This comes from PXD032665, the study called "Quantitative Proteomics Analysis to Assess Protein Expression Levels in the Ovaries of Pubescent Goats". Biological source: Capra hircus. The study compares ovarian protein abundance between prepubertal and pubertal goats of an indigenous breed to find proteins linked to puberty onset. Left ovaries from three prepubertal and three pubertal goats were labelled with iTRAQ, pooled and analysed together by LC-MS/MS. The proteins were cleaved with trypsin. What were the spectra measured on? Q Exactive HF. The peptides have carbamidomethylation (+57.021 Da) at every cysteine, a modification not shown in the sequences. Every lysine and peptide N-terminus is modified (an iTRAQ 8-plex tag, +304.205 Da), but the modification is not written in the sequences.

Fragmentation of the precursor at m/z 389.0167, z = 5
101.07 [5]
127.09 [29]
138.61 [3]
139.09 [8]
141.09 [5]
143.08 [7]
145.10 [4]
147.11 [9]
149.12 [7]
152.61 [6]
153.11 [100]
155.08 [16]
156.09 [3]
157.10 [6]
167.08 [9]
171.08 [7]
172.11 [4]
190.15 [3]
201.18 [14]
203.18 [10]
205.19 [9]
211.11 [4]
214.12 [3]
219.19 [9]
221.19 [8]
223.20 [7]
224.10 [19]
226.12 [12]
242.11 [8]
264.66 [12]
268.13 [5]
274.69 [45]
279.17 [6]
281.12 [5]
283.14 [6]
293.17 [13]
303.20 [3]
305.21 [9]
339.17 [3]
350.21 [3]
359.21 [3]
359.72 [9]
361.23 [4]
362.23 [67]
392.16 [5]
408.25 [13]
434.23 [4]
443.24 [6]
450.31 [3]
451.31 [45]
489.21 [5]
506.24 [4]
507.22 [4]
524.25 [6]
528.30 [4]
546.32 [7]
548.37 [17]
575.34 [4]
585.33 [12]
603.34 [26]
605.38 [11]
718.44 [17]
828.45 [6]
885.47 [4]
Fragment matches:
| m/z | ion |
|---|---|
| 451.31 | y1 |
| 548.37 | y2 |
| 274.69 | y2 2+ |
| 605.38 | y3 |
| 303.20 | y3 2+ |
| 718.44 | y4 |
| 359.72 | y4 2+ |
| 408.25 | y5 2+ |
| 362.23 | b1 |
| 546.32 | b3 |
| 603.34 | b4 |
| 828.45 | b6 |
| 885.47 | b7 |
| 528.30 | b3-H2O |
| 585.33 | b4-H2O |
| 575.34 | a4 |
| 224.10 | int. PSG-H2O |
| 242.11 | int. PSG |
| 268.13 | int. GPP[+15.9949] |
| 283.14 | int. GPQ |
| 339.17 | int. PSGP |
| 101.07 | immonium Q |
Peptide: GPSGPQGPSGPP[+15.9949]GPK
Chance of being right: 90%
Modified residues: oxidation on P12 | Calculated mass: 1940.0577 Da | Cleavages seen: 10 of 14 | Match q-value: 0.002 | Measured neutral mass: 1940.047 Da | Residues whose order the peaks leave open: P2-S3, P5-Q6, P8-G10